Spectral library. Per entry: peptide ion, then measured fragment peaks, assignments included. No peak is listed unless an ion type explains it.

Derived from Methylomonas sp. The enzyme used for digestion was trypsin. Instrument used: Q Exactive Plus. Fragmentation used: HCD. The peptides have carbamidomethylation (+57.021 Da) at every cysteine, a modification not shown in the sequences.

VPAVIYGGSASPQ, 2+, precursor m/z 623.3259
101.071:3 [imm Q]
129.066:1 [y1-18]
130.050:7 [y1-17]
136.076:5 [imm Y]
141.102:3 [int(PA-28)]
147.076:33 [y1]
157.097:3 [int(SP-28)]
169.097:9 [int(PA)]
169.134:3 [a2]
185.092:3 [int(SP)]
197.129:7 [b2]
226.119:2 [y2-18]
227.102:10 [y2-17]
240.171:2 [a3]
244.129:100 [y2]
268.165:28 [b3]
278.115:1 [int(YGG)]
331.162:5 [y3]
339.239:8 [a4]
367.234:13 [b4]
381.250:12 [int(PAVI)]
384.188:1 [y4-18]
452.324:4 [a5]
480.318:7 [b5]
544.315:5 [int(PAVIY)]
601.336:1 [int(PAVIYG)]
615.388:1 [a6]
643.382:2 [b6]
757.425:1 [b8]
826.445:2 [b9-18]
ID confidence: high